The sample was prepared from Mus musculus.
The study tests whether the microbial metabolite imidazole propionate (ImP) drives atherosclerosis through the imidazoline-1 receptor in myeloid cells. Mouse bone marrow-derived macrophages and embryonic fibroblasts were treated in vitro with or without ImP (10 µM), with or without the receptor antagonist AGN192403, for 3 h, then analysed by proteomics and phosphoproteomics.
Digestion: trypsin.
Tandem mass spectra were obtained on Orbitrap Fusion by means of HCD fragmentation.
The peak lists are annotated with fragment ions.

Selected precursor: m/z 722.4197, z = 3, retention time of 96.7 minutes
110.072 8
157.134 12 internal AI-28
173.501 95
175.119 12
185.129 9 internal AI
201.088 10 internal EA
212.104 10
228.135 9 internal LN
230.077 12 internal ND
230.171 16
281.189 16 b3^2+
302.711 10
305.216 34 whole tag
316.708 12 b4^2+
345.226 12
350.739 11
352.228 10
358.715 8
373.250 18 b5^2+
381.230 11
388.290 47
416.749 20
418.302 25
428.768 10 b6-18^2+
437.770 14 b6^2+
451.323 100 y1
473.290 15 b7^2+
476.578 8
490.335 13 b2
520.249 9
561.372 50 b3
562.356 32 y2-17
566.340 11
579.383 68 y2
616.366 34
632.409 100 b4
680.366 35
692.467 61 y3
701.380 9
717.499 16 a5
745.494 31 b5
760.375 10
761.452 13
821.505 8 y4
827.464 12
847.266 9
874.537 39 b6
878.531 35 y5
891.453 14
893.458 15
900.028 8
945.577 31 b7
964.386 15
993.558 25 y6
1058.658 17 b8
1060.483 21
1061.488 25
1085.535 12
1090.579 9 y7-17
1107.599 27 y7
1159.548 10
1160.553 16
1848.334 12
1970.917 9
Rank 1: K[TMTpro]GAAIEALNDGELQK[TMTpro]
Match probability: 0.90
Not ruled out: [TMTpro]-KGAAIEALNDGELQK[TMTpro] 0.05
The doubt is over which residue is modified.
Precursor error: +1.1 ppm
Backbone bonds with an ion: 13 of 14
Residues whose order the peaks leave open: K1-G2